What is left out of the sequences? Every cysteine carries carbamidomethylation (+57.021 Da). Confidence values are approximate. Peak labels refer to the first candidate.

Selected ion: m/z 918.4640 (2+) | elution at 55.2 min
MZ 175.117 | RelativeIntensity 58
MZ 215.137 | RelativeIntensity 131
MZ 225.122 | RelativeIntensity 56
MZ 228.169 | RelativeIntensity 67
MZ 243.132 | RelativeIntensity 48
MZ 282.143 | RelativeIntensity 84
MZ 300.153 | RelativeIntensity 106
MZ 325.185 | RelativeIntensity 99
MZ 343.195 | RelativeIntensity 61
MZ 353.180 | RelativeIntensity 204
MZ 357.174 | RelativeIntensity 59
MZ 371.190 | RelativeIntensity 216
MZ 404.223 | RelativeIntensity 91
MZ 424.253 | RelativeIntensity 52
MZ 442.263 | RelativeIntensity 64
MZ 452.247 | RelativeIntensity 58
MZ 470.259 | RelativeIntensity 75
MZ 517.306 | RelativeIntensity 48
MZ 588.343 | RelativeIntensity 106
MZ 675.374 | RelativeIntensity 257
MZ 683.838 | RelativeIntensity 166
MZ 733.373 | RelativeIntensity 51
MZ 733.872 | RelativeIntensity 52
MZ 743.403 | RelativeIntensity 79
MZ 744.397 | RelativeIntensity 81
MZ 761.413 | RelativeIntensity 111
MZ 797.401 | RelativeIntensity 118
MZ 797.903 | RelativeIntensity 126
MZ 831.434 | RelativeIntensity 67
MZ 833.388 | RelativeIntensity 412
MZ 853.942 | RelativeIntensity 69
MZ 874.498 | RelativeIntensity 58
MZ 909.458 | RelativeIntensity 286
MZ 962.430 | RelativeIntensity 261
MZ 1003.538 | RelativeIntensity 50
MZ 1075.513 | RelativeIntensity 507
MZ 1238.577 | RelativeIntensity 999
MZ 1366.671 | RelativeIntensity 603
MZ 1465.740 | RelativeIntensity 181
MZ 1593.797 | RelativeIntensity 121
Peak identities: 175.117 (y1), 404.223 (y3), 517.306 (y4), 588.343 (y5), 675.374 (y6), 1593.797 (y14), 797.401 (y14²⁺), 853.942 (y15²⁺), 243.132 (b2), 300.153 (b3), 225.122 (b2-H2O), 282.143 (b3-H2O), 215.137 (a2), 909.458 (precursor-H2O²⁺), 325.185 (int. LTQ-H2O), 343.195 (int. LTQ), 797.903 (y14²⁺+i)
Peptide: EIGSVKYLE[Dehydrated]CSALTQR
Probability correct: 0.40
Alternative assignments: EIGS[Dehydrated]VKYLECSALTQR, probability 0.40
The fragments leave the site open.
Measured neutral mass: 1834.913 Da

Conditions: This one is from Mus musculus. The peptides come from proteins digested with trypsin. Setup: Orbitrap Fusion Lumos, HCD.